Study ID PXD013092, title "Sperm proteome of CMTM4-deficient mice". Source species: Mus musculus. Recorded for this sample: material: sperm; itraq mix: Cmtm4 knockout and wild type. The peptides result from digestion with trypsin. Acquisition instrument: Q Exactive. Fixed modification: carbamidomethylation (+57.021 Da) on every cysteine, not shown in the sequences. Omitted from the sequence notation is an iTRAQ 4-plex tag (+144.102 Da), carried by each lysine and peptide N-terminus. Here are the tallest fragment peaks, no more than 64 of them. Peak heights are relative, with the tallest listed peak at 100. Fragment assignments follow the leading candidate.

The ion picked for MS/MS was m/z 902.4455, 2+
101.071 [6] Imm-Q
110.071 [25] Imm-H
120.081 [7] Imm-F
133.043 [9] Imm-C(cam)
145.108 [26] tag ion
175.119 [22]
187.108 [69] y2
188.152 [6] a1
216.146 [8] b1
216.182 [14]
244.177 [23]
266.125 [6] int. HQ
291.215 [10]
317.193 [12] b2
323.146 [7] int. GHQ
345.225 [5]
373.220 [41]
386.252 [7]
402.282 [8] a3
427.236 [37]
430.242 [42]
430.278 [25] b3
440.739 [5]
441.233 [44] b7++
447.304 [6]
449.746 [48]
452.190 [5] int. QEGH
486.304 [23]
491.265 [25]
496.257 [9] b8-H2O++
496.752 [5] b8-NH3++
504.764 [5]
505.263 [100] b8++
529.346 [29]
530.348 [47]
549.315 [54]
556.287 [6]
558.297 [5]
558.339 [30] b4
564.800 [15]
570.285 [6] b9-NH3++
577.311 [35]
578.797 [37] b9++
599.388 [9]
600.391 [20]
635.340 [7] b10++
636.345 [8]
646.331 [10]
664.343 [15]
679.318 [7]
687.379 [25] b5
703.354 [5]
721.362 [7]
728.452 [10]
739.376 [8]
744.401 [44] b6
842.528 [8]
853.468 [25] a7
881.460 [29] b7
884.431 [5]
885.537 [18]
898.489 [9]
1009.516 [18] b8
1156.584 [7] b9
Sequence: ATLQEGHQFLCSTPA
Conf.: 0.99
Monoisotopic mass: 1802.8743 Da
Protein match: Bis(5'-nucleosyl)-tetraphosphatase [asymmetrical] (Nudt2, P56380)
Location: 133-147
Organism: Mus musculus
Measured neutral mass: 1802.876 Da
Residues whose order the peaks leave open: C11-T13, P14-A15